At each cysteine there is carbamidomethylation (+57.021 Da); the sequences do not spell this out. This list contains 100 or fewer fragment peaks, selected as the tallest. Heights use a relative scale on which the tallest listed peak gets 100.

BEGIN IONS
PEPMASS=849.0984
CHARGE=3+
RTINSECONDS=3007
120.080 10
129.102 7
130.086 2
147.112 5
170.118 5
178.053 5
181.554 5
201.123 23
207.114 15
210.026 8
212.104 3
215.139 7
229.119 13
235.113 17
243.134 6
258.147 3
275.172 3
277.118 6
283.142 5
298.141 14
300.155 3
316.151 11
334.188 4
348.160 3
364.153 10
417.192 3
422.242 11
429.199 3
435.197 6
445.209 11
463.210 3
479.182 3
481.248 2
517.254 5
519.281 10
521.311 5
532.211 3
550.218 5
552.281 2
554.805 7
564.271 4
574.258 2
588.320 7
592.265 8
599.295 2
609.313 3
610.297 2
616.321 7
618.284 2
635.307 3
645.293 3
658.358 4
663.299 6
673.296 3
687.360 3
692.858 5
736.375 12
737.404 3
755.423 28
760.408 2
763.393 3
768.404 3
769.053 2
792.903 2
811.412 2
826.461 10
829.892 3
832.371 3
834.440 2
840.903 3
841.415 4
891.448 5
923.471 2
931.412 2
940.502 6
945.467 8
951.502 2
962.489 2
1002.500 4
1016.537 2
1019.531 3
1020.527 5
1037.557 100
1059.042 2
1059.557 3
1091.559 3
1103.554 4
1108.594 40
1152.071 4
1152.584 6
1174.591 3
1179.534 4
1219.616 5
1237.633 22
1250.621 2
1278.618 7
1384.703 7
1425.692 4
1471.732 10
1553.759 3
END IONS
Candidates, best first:
  LEGELEELKAQMASAGQGKEEAVK, 90%
Chemical formula: C107H181N29O40S | Intensity explained: 9% | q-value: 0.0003 | Organism: Homo sapiens | Measured neutral mass: 2544.273 Da | Residues the ladder does not order: L1-E2, E6-M12, A15-Q17, G18-V23
Peak assignments: 215.14 (a2), 129.10 (y1-H2O), 243.13 (b2), 147.11 (y1), 1103.55 (y11), 1425.69 (b13-NH3), 1152.07 (y22 2+), 1002.50 (y19 2+), 300.16 (b3), 1174.59 (y12), 429.20 (b4), 1016.54 (y10), 552.28 (y11 2+), 130.09 (y1-NH3), 1059.04 (y20 2+), 760.41 (y7)

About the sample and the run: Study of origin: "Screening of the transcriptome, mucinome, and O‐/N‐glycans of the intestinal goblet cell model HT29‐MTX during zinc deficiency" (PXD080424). Material from Homo sapiens was analysed. Digestion was done with trypsin. Note that the data were acquired on Orbitrap Eclipse with HCD fragmentation.